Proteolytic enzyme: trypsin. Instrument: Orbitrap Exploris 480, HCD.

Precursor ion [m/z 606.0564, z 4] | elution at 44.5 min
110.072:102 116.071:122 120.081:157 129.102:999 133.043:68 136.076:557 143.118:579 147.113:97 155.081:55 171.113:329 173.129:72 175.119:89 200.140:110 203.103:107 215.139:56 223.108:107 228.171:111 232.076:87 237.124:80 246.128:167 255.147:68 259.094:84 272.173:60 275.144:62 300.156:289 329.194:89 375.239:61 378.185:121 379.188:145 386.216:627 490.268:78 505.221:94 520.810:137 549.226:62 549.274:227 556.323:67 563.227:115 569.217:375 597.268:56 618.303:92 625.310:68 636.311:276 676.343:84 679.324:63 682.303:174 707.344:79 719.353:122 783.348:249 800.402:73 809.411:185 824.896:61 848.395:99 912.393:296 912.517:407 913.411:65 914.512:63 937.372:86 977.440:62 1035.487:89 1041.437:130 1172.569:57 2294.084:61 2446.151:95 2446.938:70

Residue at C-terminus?
Arginine (R).

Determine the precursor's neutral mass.
From (m/z − 1.00728) × 4 we get 2420.196 Da.

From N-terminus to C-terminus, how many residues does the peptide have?
It contains 23 residues.

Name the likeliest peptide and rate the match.
* VKFN[+0.9840]TIETTLTHSSGPASYGGPR	high

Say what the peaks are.
y1: 175.119
y2: 272.173
y3: 329.194
y4: 386.216
y5: 549.274
y5++: 275.144
y6: 636.311
y7: 707.344
y11: 1035.487
b2: 228.171
b3: 375.239
b4: 490.268
b15++: 809.411
y2-NH3: 255.147
y6-H2O: 618.303
b4-NH3++: 237.124
b15-H2O++: 800.402
imm H: 110.072
imm F: 120.081
imm Y: 136.076

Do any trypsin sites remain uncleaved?
The chain stayed uncut after K2, which makes 1.

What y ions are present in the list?
y1, y2, y3, y4, y5, y6, y7 and y11.

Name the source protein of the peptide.
Cruciferin BnC1 (BnC1, P33523, Brassica napus), residues 464 to 486; the same sequence is also encoded elsewhere (other genes: 6).

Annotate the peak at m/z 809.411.
The peak at m/z 809.411 is b15++: the first 15 residues (VKFNTIETTLTHSSG), charge 2+.